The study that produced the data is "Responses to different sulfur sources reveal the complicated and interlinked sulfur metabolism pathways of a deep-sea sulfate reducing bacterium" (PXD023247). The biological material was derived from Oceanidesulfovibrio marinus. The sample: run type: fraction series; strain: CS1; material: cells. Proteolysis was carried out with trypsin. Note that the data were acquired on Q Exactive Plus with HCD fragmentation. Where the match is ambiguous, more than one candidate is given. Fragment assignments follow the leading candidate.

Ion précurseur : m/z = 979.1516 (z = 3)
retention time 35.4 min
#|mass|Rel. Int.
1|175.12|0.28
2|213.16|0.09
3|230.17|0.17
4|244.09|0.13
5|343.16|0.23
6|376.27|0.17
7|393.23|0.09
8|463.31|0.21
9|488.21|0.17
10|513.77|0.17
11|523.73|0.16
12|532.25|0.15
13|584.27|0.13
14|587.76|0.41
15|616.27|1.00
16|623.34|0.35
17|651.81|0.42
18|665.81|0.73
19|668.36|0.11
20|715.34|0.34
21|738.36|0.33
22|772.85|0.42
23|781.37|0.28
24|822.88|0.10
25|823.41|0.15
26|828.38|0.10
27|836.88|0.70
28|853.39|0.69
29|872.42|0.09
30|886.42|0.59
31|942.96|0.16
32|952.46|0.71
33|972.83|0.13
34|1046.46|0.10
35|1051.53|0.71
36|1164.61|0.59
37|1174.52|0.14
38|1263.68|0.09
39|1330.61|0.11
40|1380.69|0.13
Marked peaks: [(213.16, "internal VI"), (230.17, "tag ion"), (244.09, "internal DQ"), (343.16, "internal VDQ"), (376.27, "y(1)+"), (463.31, "y(2)+"), (488.21, "b(6)++"), (523.73, "b(7)++"), (587.76, "b(8)++"), (616.27, "b(9)++"), (623.34, "y(3)+"), (665.81, "b(10)++"), (668.36, "b(4)+"), (715.34, "b(11)++"), (738.36, "y(4)+"), (772.85, "b(12)++"), (828.38, "b(5)+"), (836.88, "b(13)++"), (853.39, "y(5)+"), (886.42, "b(14)++"), (942.96, "b(15)++"), (952.46, "y(6)+"), (1046.46, "b(7)+"), (1051.53, "y(7)+"), (1164.61, "y(8)+"), (1174.52, "b(8)+"), (1263.68, "y(9)+"), (1330.61, "b(10)+")]
ID: (tmt)-THAEC(cam)M(ox)AQGVVDQVIVVDDC(cam)SK(tmt) - 0.99
PTMs: a TMT 6/10/11-plex tag on the N-terminus, carbamidomethylation on C5, oxidation on M6, carbamidomethylation on C20 and a TMT 6/10/11-plex tag on K22
Chemical formula: C116[13C]8H205N31[15N]2O42S3
Theoretical neutral mass: 2934.4291 Da
Mass error: +1.3 ppm
Backbone bonds with an ion: 18 of 21
Measured neutral mass: 2934.433 Da
Order not fixed by the main ion series: T1-E4